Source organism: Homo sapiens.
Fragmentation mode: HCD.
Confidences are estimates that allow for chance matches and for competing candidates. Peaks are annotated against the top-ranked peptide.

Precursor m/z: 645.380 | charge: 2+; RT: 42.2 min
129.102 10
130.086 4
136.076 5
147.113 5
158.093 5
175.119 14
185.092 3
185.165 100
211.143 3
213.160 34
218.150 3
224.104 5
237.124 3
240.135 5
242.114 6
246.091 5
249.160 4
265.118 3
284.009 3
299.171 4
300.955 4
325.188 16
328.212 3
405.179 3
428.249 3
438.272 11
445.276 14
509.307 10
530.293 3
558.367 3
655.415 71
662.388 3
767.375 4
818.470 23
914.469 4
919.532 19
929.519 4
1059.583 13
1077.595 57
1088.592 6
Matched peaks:
ion	m/z
y1 +K	147.113
y2 +A	218.150
y4 +NL	445.276
y5 +I	558.367
y6 +P	655.415
y6++	328.212
y7 +Y	818.470
y8 +T	919.532
y10 +GT	1077.595
b2 +IV	213.160
y1-H2O	129.102
y1-NH3	130.086
y4-NH3	428.249
y10-H2O	1059.583
y10-H2O++	530.293
a2	185.165
int PI	211.143
int TY-CO	237.124
int TY	265.118
int NLA	299.171
int PIN	325.188
int PINL	438.272
int PINLA	509.307
immonium Y	136.076
Peptide call: IVGTTYPINLAK
ID confidence: confident
Could also be: none
Modified residues: none | Elemental formula: C60H100N14O17 | Monoisotopic mass: 1288.7391 Da | Bond coverage: 8 of 11 | Order not fixed by the main ion series: I1-V2, G3-T4, N9-L10